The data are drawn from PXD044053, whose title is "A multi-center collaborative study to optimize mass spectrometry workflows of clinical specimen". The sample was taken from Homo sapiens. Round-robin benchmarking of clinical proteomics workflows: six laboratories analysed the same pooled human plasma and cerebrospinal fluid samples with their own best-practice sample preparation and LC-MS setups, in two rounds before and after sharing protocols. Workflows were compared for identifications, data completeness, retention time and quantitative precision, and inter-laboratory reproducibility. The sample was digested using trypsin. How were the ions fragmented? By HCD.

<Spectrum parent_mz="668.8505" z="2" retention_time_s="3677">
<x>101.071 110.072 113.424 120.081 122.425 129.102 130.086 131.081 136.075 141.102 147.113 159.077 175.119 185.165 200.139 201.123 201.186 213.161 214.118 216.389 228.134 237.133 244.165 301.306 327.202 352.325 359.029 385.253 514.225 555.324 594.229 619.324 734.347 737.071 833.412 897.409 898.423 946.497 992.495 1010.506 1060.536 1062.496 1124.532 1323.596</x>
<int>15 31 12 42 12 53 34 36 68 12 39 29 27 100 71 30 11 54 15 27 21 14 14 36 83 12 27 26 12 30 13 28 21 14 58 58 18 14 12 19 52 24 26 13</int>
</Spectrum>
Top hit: LVNIYDSM(ox)PLR
Match confidence: 99%
Lower-ranked matches: none
Chemical formula: C59H97N15O18S | Calculated monoisotopic mass: 1335.6857 Da | Error: +0.6 ppm | Share of listed intensity explained: 50% | Bond coverage: 7 of 10 | Protein's organism: Homo sapiens | Order taken from the database: L1-V2, S7-M8, P9-L10
Peaks accounted for: 136.075 imm(Y); 175.119 y1; 185.165 a2; 213.161 b2; 327.202 b3; 385.253 y3; 555.324 y5-CH4SO; 619.324 y5; 734.347 y6; 833.412 y7-CH4SO; 897.409 y7; 946.497 y8-CH4SO; 992.495 y8-H2O; 1010.506 y8; 1060.536 y9-CH4SO; 1124.532 y9